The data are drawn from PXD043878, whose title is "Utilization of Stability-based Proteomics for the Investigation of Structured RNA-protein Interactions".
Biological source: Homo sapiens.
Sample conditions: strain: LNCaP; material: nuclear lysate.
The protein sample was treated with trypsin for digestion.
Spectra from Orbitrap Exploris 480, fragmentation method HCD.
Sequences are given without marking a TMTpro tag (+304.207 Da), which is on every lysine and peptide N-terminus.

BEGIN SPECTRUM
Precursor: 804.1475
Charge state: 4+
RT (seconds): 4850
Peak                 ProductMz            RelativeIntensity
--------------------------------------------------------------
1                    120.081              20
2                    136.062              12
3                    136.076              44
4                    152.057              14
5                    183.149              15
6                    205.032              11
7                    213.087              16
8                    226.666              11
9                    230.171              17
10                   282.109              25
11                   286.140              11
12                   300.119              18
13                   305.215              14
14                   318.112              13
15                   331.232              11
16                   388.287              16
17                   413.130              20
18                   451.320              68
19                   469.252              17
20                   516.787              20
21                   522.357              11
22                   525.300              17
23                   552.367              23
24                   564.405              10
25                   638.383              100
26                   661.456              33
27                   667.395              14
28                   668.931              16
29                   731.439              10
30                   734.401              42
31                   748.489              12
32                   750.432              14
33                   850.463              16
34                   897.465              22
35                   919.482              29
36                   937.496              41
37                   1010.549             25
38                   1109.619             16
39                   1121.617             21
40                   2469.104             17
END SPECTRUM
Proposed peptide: YGLPDSLAILSEMGEVTDGM(ox)M(ox)DTK (prob. 35%); else YGLPDSLAILSEM(ox)GEVTDGM(ox)MDTK (prob. 30%); else YGLPDSLAILSEM(ox)GEVTDGMM(ox)DTK (prob. 25%)
Species: Homo sapiens
Measured neutral mass: 3212.561 Da
Ion assignments for the leading candidate:
136.076,Imm-Y
213.087,int(PD)
282.109,int(PDS-H2O)
286.140,int(GEV)
300.119,int(PDS)
305.215,whole tag
318.112,int(EMG)
451.320,y1
525.300,b2
552.367,y2
638.383,b3
667.395,y3
750.432,y4-CH4SO
850.463,b5
897.465,y5-CH4SO
919.482,b6-H2O
937.496,b6
1121.617,b8